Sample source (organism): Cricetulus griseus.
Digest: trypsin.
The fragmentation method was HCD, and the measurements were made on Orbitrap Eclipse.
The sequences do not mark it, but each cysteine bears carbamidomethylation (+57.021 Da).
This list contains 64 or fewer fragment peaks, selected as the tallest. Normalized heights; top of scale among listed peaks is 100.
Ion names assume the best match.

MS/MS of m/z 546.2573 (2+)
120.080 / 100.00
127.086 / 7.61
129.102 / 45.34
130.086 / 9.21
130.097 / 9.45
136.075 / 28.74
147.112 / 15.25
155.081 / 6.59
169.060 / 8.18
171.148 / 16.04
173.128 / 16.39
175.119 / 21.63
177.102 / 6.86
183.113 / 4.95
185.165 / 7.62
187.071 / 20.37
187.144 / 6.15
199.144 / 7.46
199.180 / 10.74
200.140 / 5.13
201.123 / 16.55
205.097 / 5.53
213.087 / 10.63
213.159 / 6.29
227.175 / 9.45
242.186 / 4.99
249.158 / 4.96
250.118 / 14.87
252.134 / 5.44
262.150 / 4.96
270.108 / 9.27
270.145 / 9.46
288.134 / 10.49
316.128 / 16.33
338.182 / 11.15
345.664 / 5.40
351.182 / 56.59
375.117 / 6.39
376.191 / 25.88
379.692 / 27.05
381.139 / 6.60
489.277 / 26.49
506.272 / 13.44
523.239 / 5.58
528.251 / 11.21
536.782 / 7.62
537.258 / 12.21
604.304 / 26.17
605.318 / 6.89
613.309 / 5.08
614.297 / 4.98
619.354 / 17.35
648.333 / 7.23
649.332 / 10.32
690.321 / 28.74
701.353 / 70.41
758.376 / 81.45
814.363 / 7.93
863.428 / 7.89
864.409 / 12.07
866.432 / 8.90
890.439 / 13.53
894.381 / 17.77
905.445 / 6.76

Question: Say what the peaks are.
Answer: 175.119 y1, 262.150 y2, 376.191 y3, 489.277 y4, 604.304 y5, 701.353 y6, 351.182 y6++, 758.376 y7, 379.692 y7++, 905.445 y8, 187.071 b2, 169.060 b2-H2O, 316.128 b3-H2O, 537.258 parent-H2O++, 127.086 int(GP-CO), 155.081 int(GP), 177.102 int(GF-CO), 205.097 int(GF), 213.087 int(PD), 270.108 int(GPD), 120.080 immonium F

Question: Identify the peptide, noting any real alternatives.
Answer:
#1 EGFGPDINSR, probability 0.99

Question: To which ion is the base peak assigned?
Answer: That's immonium F at m/z 120.080, in other words the immonium ion of phenylalanine.

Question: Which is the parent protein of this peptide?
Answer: Elongator complex protein 5 (Elp5, G3GY98), residues 54 to 63.